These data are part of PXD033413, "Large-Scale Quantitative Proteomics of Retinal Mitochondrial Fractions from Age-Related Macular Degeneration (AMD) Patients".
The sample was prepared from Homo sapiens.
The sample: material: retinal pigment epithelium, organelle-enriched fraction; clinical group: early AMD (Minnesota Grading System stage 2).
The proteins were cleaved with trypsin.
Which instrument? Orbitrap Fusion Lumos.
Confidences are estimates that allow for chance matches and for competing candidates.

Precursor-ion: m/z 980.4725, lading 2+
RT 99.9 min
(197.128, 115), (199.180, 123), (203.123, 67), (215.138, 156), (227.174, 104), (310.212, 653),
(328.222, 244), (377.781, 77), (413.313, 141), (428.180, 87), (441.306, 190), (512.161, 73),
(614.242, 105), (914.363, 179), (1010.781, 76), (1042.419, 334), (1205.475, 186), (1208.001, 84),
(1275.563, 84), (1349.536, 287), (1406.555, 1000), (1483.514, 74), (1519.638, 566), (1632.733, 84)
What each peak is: 914.363 y8, 1042.419 y10, 1205.475 y11, 1349.536 y13, 1406.555 y14, 1519.638 y15, 1632.733 y16, 215.138 b2, 328.222 b3, 441.306 b4, 197.128 b2-H2O, 310.212 b3-H2O, 413.313 a4, 199.180 internal LI-CO, 227.174 internal LI, 512.161 internal YGMC(+57.02)
ID: ITLIIGGSYGAGNYGMC(+57.02)GR (90%)
Modifications: carbamidomethylation on C17
Formula: C84H134N24O26S2
Error: -1.9 ppm
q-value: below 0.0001
Precursor neutral mass: 1958.930 Da
Stretches of unproven order: I1-T2, G7-S8, G10-A11, G12-R19